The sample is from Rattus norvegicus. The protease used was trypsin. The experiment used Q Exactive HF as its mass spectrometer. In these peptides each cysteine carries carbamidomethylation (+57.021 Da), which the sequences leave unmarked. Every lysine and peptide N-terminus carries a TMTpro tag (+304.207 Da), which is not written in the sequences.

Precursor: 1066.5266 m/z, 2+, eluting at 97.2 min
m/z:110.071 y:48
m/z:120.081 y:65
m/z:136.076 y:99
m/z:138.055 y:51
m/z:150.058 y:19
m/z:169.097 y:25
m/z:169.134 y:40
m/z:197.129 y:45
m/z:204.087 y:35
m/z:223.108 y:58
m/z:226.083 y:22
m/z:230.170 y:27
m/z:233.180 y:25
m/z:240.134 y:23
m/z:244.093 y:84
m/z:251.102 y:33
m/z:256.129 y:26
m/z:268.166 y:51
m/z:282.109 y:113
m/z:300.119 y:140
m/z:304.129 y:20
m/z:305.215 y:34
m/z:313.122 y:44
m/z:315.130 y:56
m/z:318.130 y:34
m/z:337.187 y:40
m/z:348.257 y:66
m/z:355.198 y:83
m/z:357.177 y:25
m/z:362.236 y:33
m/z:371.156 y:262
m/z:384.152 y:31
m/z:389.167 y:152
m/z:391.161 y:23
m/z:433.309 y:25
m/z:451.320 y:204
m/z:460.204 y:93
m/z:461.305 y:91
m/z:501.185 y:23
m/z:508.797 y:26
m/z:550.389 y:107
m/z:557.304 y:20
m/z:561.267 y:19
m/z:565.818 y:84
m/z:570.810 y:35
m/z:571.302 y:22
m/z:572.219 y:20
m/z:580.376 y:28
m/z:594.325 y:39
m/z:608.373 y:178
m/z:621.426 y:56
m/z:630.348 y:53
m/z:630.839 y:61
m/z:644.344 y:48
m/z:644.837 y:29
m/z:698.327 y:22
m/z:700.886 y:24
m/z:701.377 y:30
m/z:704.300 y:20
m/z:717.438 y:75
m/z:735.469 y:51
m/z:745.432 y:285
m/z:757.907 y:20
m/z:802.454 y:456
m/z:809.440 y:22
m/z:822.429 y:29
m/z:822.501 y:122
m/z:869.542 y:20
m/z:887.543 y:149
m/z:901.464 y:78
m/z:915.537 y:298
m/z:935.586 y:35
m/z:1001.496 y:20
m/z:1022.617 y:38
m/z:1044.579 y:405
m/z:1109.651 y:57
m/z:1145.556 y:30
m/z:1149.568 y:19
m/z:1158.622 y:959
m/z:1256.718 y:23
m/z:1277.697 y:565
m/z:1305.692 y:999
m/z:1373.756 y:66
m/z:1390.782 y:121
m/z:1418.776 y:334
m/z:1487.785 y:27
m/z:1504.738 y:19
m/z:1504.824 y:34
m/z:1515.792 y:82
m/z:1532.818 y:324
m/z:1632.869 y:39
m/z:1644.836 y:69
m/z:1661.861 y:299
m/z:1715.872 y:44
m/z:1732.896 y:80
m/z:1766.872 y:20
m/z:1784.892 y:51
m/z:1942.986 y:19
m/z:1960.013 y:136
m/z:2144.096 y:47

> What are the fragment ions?
110.071 -> imm(H), 120.081 -> imm(F), 136.076 -> imm(Y), 150.058 -> y1, 223.108 -> internal SY-CO, 226.083 -> internal EN-H2O, 244.093 -> internal EN, 251.102 -> internal SY, 305.215 -> intact tag, 313.122 -> y2, 315.130 -> internal NEA, 357.177 -> internal IEN, 362.236 -> b1, 391.161 -> internal ENF, 433.309 -> a2, 461.305 -> b2, 570.810 -> b8-H2O(2+), 571.302 -> b8-NH3(2+), 580.376 -> a3, 608.373 -> b3, 644.344 -> b9-H2O(2+), 644.837 -> b9-NH3(2+), 700.886 -> b10-H2O(2+), 701.377 -> b10-NH3(2+), 717.438 -> a4, 745.432 -> b4, 757.907 -> b11-H2O(2+), 802.454 -> b5, 822.429 -> b12-H2O(2+), 887.543 -> a6, 901.464 -> b14-H2O(2+), 915.537 -> b6, 1044.579 -> b7, 1158.622 -> b8, 1277.697 -> a9, 1305.692 -> b9, 1390.782 -> a10, 1418.776 -> b10, 1504.824 -> a11, 1515.792 -> b11-NH3, 1532.818 -> b11, 1644.836 -> b12-NH3, 1661.861 -> b12, 1715.872 -> b13-NH3, 1732.896 -> b13

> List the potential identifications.
1. GVFHGIENFINEASYM	almost certain, 99%

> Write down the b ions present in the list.
b1, b2, b3, b4, b5, b6, b7, b8, b9, b10, b11, b12 and b13.